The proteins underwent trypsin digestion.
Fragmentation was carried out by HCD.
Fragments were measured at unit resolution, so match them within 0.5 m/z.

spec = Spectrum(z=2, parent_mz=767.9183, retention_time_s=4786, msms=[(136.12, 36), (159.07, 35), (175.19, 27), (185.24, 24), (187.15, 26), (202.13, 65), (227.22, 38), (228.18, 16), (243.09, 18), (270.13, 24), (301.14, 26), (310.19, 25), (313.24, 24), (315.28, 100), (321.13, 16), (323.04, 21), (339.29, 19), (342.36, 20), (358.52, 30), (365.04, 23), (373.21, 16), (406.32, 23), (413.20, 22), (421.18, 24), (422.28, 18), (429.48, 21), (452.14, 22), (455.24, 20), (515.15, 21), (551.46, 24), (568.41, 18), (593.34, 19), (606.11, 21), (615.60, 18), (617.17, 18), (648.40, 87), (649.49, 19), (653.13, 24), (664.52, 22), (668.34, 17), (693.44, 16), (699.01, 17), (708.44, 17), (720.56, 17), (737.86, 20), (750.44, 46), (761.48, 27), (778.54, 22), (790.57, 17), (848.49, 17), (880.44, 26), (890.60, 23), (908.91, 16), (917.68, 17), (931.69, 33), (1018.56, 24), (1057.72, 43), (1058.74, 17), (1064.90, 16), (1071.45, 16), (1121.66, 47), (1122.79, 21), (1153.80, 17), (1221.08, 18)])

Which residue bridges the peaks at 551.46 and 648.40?
Gap of 96.94 observed, consistent with residue mass 97.05 for proline (P).

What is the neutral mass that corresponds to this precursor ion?
That works out to 1533.822 Da: (m/z − 1.00728) × 2.

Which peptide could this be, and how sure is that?
SNLVGM[+15.9949]GVLPLQYK (0.99)

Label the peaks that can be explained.
136.12: Y immonium; 202.13: b2; 310.19: y2; 315.28: b3; 551.46: y4; 648.40: y5; 649.49: y5 iso1; 761.48: y6; 917.68: y8; 1121.66: y10; 1122.79: y10 iso1

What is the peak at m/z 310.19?
The signal at m/z 310.19 corresponds to y2, namely the last 2 residues (YK), charge 1+.

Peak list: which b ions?
b2 and b3.